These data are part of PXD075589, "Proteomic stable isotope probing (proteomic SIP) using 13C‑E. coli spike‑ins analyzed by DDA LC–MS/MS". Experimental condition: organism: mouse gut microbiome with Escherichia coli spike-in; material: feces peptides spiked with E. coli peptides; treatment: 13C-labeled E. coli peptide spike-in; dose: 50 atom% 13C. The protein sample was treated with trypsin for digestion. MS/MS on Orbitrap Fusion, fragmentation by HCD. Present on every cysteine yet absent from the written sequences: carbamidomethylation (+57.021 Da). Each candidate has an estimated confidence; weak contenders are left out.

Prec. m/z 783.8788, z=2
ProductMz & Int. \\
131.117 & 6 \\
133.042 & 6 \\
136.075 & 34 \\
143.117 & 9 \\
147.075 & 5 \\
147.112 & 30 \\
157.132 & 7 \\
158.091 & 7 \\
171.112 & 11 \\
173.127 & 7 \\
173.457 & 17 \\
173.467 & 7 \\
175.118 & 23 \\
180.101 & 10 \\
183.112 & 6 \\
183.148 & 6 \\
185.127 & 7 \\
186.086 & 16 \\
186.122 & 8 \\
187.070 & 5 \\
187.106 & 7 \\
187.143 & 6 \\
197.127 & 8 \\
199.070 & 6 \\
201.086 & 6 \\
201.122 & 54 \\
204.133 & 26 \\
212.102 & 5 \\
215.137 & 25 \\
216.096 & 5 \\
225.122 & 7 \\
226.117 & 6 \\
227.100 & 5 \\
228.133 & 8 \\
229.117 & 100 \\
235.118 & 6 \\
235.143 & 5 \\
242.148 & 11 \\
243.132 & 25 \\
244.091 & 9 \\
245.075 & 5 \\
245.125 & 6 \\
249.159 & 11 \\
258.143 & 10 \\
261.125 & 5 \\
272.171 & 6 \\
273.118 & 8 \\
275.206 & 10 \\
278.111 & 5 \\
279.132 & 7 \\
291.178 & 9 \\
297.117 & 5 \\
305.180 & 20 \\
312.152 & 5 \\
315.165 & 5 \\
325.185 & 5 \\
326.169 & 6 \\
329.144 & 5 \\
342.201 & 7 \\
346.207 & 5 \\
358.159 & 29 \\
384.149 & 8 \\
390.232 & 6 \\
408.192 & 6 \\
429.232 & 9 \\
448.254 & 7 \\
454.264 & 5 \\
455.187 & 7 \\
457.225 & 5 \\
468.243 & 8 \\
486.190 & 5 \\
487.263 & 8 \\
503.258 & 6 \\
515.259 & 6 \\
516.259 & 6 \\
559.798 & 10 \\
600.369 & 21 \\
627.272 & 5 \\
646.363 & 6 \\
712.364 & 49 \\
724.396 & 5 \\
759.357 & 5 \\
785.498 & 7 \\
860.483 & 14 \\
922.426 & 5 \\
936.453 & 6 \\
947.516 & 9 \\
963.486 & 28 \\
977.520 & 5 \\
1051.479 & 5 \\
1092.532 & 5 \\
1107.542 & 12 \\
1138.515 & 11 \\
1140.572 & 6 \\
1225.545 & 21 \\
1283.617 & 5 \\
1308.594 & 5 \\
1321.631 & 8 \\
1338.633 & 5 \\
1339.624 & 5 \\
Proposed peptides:
1) VEVTSDSHPFYTGK | 0.99
Formula: C70H103N17O24
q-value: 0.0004
Measured neutral mass: 1565.743 Da
Peak annotations: 229.117 -> b(2), 201.122 -> a(2), 712.364 -> y(6), 136.075 -> Imm-Y, 147.112 -> y(1), 204.133 -> y(2), 305.180 -> y(3), 1138.515 -> y(10), 429.232 -> b(4), 468.243 -> y(4), 186.122 -> y(2)-H2O, 187.106 -> y(2)-NH3, 516.259 -> b(5), 408.192 -> internal PFY, 936.453 -> y(8), 1051.479 -> y(9), 1338.633 -> y(12)